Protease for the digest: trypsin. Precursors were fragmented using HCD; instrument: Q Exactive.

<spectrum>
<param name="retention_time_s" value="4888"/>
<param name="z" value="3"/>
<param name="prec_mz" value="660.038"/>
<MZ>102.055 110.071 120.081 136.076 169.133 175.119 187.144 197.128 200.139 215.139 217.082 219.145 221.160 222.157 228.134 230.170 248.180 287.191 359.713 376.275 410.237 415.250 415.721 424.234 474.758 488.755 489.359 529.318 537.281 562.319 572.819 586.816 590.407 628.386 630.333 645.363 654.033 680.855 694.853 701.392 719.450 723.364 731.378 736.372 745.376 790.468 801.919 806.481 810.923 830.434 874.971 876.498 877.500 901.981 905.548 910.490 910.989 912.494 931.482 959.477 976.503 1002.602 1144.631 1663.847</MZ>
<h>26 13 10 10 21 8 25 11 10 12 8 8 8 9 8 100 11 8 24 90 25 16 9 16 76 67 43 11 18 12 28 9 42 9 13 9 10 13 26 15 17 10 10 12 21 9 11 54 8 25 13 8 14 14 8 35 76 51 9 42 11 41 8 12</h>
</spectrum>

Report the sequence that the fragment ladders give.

A neutral mass of 1977.092 Da follows from the precursor at m/z 660.038 with charge 3+.

Take water plus a proton (19.018) as the start and read the y series from the C-terminus:
y1 376.275: +357.257 = K(+229.16)
y2 489.359: +113.084 = L/I
y3 590.407: +101.048 = T
y4 719.450: +129.043 = E
y5 806.481: +87.031 = S
y6 905.548: +99.067 = V
y7 1002.602: +97.054 = P
What is left from the last y ion to MH+: 975.50 = a gap of unknown composition

b series, N-terminal residue first, counted from a proton (1.007):
b1 287.191: +286.184 = G with the terminal +229.16
b2 415.250: +128.059 = Q
b3 562.319: +147.069 = F
b ion 976.503: +414.184 = a gap of unknown composition

The steps fix [+229.1629]-GQF[gap 414.184]PVSETLK[+229.1629], where a mass stands for residues that they leave open. Read L as L or I.

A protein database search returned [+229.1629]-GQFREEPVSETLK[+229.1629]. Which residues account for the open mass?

REE accounts for the 414.184 gap (calc. 414.186).
Total: 1977.094 Da calculated, 1977.092 Da from the precursor.

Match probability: 0.99
Explained peaks:
* 376.275 = y(1)
* 489.359 = y(2)
* 590.407 = y(3)
* 719.450 = y(4)
* 806.481 = y(5)
* 905.548 = y(6)
* 1002.602 = y(7)
* 287.191 = b(1)
* 415.250 = b(2)
* 562.319 = b(3)
* 359.713 = b(4)²⁺
* 424.234 = b(5)²⁺
* 976.503 = b(6)
* 488.755 = b(6)²⁺
* 537.281 = b(7)²⁺
* 586.816 = b(8)²⁺
* 630.333 = b(9)²⁺
* 694.853 = b(10)²⁺
* 745.376 = b(11)²⁺
* 801.919 = b(12)²⁺
* 701.392 = b(4)-NH3
* 830.434 = b(5)-NH3
* 415.721 = b(5)-NH3²⁺
* 959.477 = b(6)-NH3
* 736.372 = b(11)-H2O²⁺
* 654.033 = p-H2O³⁺
* 169.133 = internal-PV-CO
* 187.144 = internal-TL-CO
* 197.128 = internal-PV
* 215.139 = internal-TL
* 217.082 = internal-SE
* 102.055 = imm(E)
* 120.081 = imm(F)
* 230.170 = intact tag